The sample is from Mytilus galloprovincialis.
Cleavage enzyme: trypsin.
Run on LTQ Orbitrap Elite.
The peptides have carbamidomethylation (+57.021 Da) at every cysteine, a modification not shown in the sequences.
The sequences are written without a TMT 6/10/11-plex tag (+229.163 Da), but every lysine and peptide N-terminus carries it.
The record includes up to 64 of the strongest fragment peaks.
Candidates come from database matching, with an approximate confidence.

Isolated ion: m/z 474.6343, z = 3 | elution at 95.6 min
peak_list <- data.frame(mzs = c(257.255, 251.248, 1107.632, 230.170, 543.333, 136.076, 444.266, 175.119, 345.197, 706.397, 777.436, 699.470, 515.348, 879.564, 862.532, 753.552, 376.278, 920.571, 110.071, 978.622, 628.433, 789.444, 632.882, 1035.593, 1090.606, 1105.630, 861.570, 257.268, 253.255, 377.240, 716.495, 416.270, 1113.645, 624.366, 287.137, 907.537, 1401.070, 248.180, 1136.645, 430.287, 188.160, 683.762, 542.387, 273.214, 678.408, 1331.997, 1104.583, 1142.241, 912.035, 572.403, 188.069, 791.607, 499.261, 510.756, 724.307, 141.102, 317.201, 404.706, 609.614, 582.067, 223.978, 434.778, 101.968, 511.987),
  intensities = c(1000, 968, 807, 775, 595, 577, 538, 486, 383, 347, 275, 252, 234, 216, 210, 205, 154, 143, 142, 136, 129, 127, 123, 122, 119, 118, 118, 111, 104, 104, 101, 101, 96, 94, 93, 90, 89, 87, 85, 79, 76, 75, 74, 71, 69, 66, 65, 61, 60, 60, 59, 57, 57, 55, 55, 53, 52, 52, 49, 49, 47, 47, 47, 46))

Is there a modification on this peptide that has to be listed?
None to report.

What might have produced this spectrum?
DVVYRLAK
Probability: 98%

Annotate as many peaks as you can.
230.170  tag ion
543.333  b3+
136.076  imm(Y)
444.266  b2+
345.197  b1+
706.397  b4+
699.470  y4-NH3+
879.564  y5+
862.532  y5-NH3+
376.278  y1+
978.622  y6+
716.495  y4+
416.270  a2+
430.287  y2-NH3+
542.387  y3-H2O+
317.201  a1+

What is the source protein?
Uncharacterized protein (MGAL_10B065456, A0A8B6GRE4), residues 240 to 247.